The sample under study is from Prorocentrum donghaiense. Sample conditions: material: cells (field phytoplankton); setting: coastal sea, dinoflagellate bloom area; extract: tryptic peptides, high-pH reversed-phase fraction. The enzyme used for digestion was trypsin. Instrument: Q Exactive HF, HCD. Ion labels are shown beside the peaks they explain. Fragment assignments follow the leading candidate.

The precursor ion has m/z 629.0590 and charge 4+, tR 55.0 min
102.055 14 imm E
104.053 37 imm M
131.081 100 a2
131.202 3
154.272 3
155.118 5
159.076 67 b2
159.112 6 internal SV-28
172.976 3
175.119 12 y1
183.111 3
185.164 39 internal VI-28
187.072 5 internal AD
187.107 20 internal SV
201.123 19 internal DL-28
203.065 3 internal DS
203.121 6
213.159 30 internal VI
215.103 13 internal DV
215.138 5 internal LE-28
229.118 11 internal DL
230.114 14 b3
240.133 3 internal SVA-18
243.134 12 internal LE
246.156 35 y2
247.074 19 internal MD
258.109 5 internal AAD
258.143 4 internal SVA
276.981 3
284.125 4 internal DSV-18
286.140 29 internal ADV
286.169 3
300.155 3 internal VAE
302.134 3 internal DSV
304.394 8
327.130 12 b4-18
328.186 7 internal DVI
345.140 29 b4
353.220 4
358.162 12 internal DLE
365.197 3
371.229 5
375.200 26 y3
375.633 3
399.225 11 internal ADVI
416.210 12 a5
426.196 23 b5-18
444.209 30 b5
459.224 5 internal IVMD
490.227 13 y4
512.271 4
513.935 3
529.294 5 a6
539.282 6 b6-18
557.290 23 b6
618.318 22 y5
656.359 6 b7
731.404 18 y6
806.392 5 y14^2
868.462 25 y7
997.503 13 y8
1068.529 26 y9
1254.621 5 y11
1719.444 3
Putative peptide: SAADVIVMDLEDSVAEHLKDEAR
Estimated confidence: 99%
Other contenders: none found
Formula: C105H173N29O40S; Calculated mass: 2512.2115 Da; Bonds covered: 17 of 22; Protein: HpcH/HpaI aldolase/citrate lyase domain-containing protein (PCOR1329_LOCUS28404, A0ABN9SBY0); Location: 71-93; Precursor neutral mass: 2512.207 Da; Residues the ladder does not order: S1-A2, M8-D9, L10-D12, S13-V14